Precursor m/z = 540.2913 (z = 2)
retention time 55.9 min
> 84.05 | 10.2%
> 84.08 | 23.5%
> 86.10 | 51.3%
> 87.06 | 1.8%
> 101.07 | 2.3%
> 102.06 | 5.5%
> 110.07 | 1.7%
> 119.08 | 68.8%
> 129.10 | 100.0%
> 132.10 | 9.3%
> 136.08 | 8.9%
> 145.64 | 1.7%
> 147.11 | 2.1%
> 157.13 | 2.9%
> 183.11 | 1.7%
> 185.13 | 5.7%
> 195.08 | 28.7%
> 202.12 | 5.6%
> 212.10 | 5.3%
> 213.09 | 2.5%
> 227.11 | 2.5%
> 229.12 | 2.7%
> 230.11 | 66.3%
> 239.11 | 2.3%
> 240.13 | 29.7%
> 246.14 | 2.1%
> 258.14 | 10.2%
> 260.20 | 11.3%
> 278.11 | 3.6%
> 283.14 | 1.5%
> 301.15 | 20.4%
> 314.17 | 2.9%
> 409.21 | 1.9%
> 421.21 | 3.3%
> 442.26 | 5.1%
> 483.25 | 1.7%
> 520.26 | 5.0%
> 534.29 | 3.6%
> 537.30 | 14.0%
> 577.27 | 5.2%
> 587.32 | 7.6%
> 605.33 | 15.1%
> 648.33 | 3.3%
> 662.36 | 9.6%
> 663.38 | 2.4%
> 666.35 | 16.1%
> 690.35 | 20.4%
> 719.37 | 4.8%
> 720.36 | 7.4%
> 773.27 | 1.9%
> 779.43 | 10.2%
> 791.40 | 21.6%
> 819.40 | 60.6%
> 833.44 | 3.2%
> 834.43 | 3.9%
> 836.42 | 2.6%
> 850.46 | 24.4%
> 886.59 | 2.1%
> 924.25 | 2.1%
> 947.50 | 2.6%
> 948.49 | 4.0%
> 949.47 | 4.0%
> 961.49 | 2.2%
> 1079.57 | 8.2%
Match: TQALEKYNI
Est. probability: 0.99
Molecular formula: C48H78N12O16; Calculated mass: 1078.5659 Da; Bonds covered: 7 of 8; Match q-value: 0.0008; From protein: Dynein light chain 1, cytoplasmic (DYNLL1, P63167); Position in protein: 26-34; Neutral mass: 1078.568 Da
Fragment assignments: b2 = 230.11, imm. L/I = 86.10, y7 = 850.46, imm. K-NH3 = 84.08, b3 = 301.15, y5 = 666.35, y4 = 537.30, y6 = 779.43, imm. E-H2O = 84.05, y1 = 132.10, imm. Y = 136.08, p = 1079.57, a2 = 202.12, imm. E = 102.06, b2-H2O = 212.10, internal ALEK = 442.26, b7 = 834.43, internal LEKY = 534.29, internal EKY = 421.21, y5-H2O = 648.33, y7-NH3 = 833.44, internal ALE = 314.17, y2-NH3 = 229.12, b2-NH3 = 213.09, imm. Q = 101.07, y2 = 246.14, y3 = 409.21, imm. N = 87.06, b3-H2O = 283.14

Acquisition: This sample is of Homo sapiens origin. The study maps the MHC class I immunopeptidome of human melanoma to identify tumor antigens for immunotherapy. HLA class I-bound peptides were immunopurified and sequenced by LC-MS/MS, and the peptides were identified against sample-specific databases built from RNA-sequencing. The deposited runs come from several melanoma samples (cell lines or tumor tissues), each injected once or twice, with no treatment groups. Conditions of this sample: extract: MHC class I immunoprecipitated peptides. Was there a digestion step? No, the peptides were measured without protease treatment. Instrument | orbitrap.